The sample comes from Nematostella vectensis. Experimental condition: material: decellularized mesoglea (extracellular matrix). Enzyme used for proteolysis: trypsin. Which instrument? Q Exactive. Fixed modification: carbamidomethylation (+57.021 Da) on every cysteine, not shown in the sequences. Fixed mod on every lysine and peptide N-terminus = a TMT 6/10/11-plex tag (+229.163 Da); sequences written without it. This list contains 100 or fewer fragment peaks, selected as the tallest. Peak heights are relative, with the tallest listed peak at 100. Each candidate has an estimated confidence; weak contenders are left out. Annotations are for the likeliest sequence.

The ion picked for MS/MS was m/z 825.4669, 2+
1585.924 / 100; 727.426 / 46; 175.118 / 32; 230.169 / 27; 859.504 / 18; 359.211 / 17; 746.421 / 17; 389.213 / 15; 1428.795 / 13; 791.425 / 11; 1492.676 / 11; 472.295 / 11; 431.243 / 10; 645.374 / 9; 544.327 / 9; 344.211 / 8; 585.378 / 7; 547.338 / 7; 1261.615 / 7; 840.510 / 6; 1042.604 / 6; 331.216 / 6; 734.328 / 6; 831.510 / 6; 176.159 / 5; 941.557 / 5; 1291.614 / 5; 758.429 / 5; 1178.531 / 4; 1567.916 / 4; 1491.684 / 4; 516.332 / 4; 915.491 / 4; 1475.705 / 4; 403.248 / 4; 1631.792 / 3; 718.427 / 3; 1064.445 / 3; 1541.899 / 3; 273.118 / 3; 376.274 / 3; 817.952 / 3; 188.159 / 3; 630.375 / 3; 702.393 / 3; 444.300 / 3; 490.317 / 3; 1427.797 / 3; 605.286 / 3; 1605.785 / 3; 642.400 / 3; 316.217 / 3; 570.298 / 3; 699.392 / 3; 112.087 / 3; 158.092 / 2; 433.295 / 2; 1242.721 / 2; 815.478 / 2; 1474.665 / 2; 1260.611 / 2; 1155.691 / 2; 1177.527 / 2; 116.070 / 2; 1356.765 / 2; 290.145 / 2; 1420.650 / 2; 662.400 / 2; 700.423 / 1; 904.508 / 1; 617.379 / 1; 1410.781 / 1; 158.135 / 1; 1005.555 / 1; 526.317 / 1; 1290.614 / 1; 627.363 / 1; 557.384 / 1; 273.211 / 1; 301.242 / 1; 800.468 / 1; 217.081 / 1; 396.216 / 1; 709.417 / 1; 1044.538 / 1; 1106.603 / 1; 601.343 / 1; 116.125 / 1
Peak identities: y1 +K at 376.274; y2 +G at 433.295; y3 +G at 490.317; y4 +G at 547.338; y6 +PM[Oxidation] at 791.425; y6^2+ at 396.216; y7 +L at 904.508; y8 +T at 1005.555; y9 +T at 1106.603; b1 +N at 344.211; b2 +S at 431.243; b3 +L at 544.327; b4 +T at 645.374; b5 +T at 746.421; b6 +L at 859.504; y5-64 at 630.375; y6-64 at 727.426; y7-64 at 840.510; y8-64 at 941.557; y9-64 at 1042.604; y10-64 at 1155.691; y10-18^2+ at 601.343; y11-64 at 1242.721; b3-18 at 526.317; b4-18 at 627.363; a1 at 316.217; a2 at 403.248; a3 at 516.332; a4 at 617.379; a5 at 718.427; a6 at 831.510; whole tag at 230.169
Sequence: NSLTTLPM[Oxidation]GGGK
How sure: very strong
Mods: oxidation on M8
Calculated monoisotopic mass: 1648.9224 Da
Mass error: -1.9 ppm
Intensity explained: 40%
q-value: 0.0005
Precursor neutral mass: 1648.919 Da
Stretches of unproven order: P7-M8